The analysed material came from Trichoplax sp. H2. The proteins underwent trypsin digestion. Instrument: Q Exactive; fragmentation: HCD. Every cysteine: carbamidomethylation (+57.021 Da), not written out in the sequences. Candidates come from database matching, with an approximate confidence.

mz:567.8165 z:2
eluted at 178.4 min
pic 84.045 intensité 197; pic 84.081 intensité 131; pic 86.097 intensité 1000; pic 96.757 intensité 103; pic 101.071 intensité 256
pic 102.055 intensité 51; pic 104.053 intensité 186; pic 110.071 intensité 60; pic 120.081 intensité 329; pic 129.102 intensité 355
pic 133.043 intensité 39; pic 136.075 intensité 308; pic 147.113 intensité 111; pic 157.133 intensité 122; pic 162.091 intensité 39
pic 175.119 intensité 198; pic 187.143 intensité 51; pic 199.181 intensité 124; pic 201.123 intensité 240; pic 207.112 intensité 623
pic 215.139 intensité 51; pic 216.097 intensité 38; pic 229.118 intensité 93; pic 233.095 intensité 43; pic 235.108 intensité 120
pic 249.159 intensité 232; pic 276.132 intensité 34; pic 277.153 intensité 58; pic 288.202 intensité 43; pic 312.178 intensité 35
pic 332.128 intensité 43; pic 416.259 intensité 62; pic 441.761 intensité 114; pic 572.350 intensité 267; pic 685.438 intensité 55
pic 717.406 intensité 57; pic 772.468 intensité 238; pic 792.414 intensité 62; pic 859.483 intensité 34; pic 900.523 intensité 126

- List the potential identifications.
  SFQSLGVQLR
Reliability: secure

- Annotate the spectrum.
  y1+: 175.12
y2+: 288.20
y3+: 416.26
y5+: 572.35
y6+: 685.44
y7+: 772.47
y8+: 900.52
b2+: 235.11
y8-H2O++: 441.76
a2+: 207.11
int SL: 201.12
int QS: 216.10
int FQ: 276.13
immonium Q-NH3: 84.05
immonium L/I: 86.10
immonium Q: 101.07
immonium F: 120.08

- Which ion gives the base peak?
  The identity of the m/z 86.097 peak is immonium L/I: the immonium ion of leucine or isoleucine.